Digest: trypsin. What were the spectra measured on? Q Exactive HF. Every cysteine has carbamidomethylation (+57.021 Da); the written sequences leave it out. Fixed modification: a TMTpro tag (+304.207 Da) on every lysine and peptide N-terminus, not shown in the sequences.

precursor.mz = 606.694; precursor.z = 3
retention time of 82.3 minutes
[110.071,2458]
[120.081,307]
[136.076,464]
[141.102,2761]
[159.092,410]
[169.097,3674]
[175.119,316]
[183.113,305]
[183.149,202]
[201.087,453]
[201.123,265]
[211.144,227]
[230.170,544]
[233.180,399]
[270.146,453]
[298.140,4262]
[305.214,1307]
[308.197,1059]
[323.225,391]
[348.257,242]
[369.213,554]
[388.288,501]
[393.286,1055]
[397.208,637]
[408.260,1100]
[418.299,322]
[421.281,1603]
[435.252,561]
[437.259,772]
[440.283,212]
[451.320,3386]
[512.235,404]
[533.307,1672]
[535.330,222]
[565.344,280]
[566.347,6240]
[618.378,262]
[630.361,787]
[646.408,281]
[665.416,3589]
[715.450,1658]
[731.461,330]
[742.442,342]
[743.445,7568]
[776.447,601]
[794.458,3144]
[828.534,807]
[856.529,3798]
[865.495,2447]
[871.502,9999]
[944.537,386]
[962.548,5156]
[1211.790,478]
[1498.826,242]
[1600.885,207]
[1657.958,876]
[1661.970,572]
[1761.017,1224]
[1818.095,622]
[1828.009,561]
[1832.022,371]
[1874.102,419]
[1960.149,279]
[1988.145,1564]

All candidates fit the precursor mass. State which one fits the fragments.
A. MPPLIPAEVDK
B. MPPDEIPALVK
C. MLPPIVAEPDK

Pick A, MPPLIPAEVDK. Matched b and y ions by option: 10 for A, 3 for B and 5 for C.

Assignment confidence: almost certain, 99%
Fragment annotation:
| m/z | ion |
|---|---|
| 141.102 | internal-PA-CO |
| 169.097 | internal-PA |
| 183.149 | internal-PL-CO |
| 201.087 | internal-AE |
| 211.144 | internal-PL |
| 298.140 | internal-PAE |
| 305.214 | intact tag |
| 308.197 | internal-PPL |
| 397.208 | internal-PAEV |
| 408.260 | a1 |
| 421.281 | internal-PPLI |
| 451.320 | y1 |
| 512.235 | internal-PAEVD |
| 533.307 | b2 |
| 566.347 | y2 |
| 630.361 | b3 |
| 665.416 | y3 |
| 715.450 | a4 |
| 743.445 | b4 |
| 776.447 | y4-H2O |
| 794.458 | y4 |
| 828.534 | a5 |
| 856.529 | b5 |
| 865.495 | y5 |
| 944.537 | y6-H2O |
| 962.548 | y6 |